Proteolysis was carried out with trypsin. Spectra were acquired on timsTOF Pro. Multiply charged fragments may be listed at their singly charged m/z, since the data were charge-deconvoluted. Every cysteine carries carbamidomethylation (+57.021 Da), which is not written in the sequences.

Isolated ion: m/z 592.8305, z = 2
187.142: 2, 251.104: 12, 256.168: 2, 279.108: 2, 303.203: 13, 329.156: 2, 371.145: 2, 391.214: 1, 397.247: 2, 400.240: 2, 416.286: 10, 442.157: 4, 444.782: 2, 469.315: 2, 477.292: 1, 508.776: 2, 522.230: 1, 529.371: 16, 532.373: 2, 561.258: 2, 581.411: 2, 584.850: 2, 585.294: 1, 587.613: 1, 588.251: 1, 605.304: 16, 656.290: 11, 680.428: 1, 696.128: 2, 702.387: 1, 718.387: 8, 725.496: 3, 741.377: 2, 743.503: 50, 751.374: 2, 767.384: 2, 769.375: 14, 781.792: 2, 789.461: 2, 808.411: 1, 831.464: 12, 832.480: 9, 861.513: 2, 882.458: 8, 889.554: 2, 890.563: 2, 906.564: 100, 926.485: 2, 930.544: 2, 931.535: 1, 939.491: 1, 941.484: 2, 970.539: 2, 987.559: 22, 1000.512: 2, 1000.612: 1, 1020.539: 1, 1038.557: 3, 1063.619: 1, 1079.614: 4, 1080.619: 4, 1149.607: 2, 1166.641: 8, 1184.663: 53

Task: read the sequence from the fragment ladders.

Converting the precursor at m/z 592.8305 (2+) to neutral mass gives 1183.646 Da.

Start at 19.018 (water plus a proton) and follow the y series from the C-terminus:
y(n) 303.203: +284.185 = a mass that would fit K + R
y(n) 416.286: +113.083 = L/I
y(n) 529.371: +113.085 = L/I
y(n) 743.503: +214.132 = a mass that would fit L/I + T
y(n) 906.564: +163.061 = Y
From: last y ion; to: whole peptide (MH+); difference: 278.09 = a mass that would fit D + Y, or F + M, or M + M(+15.99)

With a proton (1.007) as the starting point, the b ladder from the N-terminus reads:
b(n) 442.157: +441.150 = residues left unassigned
b(n) 656.290: +214.133 = a mass that would fit L/I + T
b(n) 769.375: +113.085 = L/I
b(n) 882.458: +113.083 = L/I
b(n) 939.491: +57.033 = G
b(n) 1038.557: +99.066 = V
What remains between the final b ion and the whole peptide (MH+, less water)? 128.09 = K

These singly charged ions give only part of the sequence: [gap 278.09]Y[gap 214.133]LLGVK. L = Leu or Ile.

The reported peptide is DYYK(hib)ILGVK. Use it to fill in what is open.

278.09 = DY (calculated 278.090)
214.133 = K(hib) (calculated 214.132)
Peptide mass: 1183.649 Da (calculated).

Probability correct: 90%
Fragment assignments:
y3 303.203
y4 416.286
y5 529.371
y6 743.503
y7 906.564
b3 442.157
b4 656.290
b5 769.375
b6 882.458
b7 939.491
b8 1038.557
b5-H2O 751.374
b8-H2O 1020.539
a2 251.104
a5 741.377